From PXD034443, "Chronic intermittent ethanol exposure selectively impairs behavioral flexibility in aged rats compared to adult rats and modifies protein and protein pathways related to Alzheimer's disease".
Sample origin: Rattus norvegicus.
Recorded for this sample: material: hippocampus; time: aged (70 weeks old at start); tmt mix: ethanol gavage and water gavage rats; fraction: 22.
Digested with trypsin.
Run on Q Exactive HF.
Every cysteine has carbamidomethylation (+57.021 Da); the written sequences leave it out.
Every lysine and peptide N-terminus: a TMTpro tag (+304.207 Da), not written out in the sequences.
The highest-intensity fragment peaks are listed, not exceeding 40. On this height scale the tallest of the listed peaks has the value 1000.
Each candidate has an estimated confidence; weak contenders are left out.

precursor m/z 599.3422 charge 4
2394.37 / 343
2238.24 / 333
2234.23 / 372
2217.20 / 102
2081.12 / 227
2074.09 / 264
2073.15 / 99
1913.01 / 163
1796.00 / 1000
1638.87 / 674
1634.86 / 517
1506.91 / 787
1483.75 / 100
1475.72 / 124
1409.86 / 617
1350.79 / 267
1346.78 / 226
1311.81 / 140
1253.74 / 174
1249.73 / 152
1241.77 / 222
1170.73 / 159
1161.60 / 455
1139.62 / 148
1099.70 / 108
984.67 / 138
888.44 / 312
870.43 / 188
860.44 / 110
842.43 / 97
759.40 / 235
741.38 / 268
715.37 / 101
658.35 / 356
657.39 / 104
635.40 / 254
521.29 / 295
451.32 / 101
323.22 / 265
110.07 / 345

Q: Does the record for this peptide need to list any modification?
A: No reportable modification.

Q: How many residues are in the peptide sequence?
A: 14 residues in total.

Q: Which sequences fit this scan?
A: SEHTEPPAAADTKK
Chance of being right: 99%

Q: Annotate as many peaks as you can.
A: 110.07 -> imm(H); 451.32 -> y1; 521.29 -> b2; 658.35 -> b3; 741.38 -> b4-H2O; 759.40 -> b4; 860.44 -> a5; 870.43 -> b5-H2O; 888.44 -> b5; 984.67 -> y3; 1099.70 -> y4; 1170.73 -> y5; 1241.77 -> y6; 1409.86 -> y8; 1506.91 -> y9